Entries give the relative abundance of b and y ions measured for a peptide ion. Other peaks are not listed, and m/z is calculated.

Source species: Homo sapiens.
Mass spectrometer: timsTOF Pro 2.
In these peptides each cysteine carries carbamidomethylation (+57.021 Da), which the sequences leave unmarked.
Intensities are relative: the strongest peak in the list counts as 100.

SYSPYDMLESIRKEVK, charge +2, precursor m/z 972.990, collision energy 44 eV
{338.13, 76} = b3,{375.22, 100} = y3,{435.19, 58} = b4,{659.42, 53} = y5
{772.50, 89} = y6,{844.32, 35} = b7,{859.54, 35} = y7,{957.40, 29} = b8
{988.58, 87} = y8,{1101.66, 57} = y9,{1232.70, 47} = y10,{1286.56, 54} = b11
{1510.79, 79} = y12,{1607.85, 94} = y13,{1699.80, 50} = b14

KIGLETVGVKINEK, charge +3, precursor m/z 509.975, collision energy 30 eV
{271.17, 54} = b5(2+),{371.23, 64} = b7(2+),{390.20, 65} = y3,{412.29, 44} = b4
{494.30, 51} = y9(2+),{503.28, 39} = y4,{513.32, 34} = b10(2+),{541.33, 41} = b5
{558.82, 53} = y10(2+),{615.36, 64} = y11(2+),{626.88, 33} = b12(2+),{631.38, 95} = y5
{642.38, 48} = b6,{643.87, 100} = y12(2+),{700.41, 64} = y13(2+),{730.45, 38} = y6
{741.45, 46} = b7,{787.47, 72} = y7,{798.47, 44} = b8,{886.54, 35} = y8
{897.54, 47} = b9,{987.58, 36} = y9,{1116.63, 42} = y10,{1286.73, 23} = y12

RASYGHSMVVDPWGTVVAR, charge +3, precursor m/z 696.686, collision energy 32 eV
{336.66, 99} = b6(2+),{345.22, 31} = y3,{380.18, 46} = b7(2+),{443.25, 60} = y8(2+)
{444.29, 43} = y4,{445.70, 81} = b8(2+),{478.24, 40} = b4,{495.23, 28} = b9(2+)
{535.26, 31} = b5,{544.77, 48} = b10(2+),{545.34, 28} = y5,{602.28, 100} = b11(2+)
{602.36, 21} = y6,{672.32, 15} = b6,{759.35, 23} = b7,{772.36, 32} = b14(2+)
{788.44, 17} = y7,{885.49, 72} = y8,{890.39, 28} = b8,{989.46, 33} = b9
{1000.52, 46} = y9,{1088.53, 24} = b10,{1099.59, 25} = y10,{1198.66, 47} = y11
{1203.56, 24} = b11,{1329.70, 27} = y12

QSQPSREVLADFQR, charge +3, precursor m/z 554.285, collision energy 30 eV
{216.10, 44} = b2,{407.20, 57} = b7(2+),{450.25, 72} = y3,{565.27, 35} = y4
{567.31, 88} = y9(2+),{610.82, 42} = y10(2+),{636.31, 64} = y5,{659.35, 56} = y11(2+)
{723.38, 70} = y12(2+),{749.39, 44} = y6,{766.89, 100} = y13(2+),{977.51, 39} = y8

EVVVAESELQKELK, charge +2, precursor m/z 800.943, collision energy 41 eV
{427.26, 100} = b4,{758.48, 42} = y6,{887.52, 97} = y7,{1103.59, 98} = y9
{1174.63, 55} = y10,{1273.70, 92} = y11,{1372.77, 85} = y12

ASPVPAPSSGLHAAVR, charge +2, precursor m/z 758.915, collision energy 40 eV
{355.20, 91} = b4,{416.26, 66} = y4,{553.32, 32} = y5,{723.43, 100} = y7
{810.46, 22} = y8,{994.54, 33} = y10,{1065.58, 32} = y11,{1162.63, 36} = y12
{1261.70, 53} = y13

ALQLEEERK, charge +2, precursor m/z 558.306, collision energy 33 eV
{303.21, 31} = y2,{313.19, 35} = b3,{426.27, 25} = b4,{432.26, 33} = y3
{561.30, 35} = y4,{684.36, 55} = b6,{690.34, 65} = y5,{803.43, 30} = y6
{813.40, 17} = b7,{931.48, 100} = y7,{969.50, 36} = b8,{1044.57, 15} = y8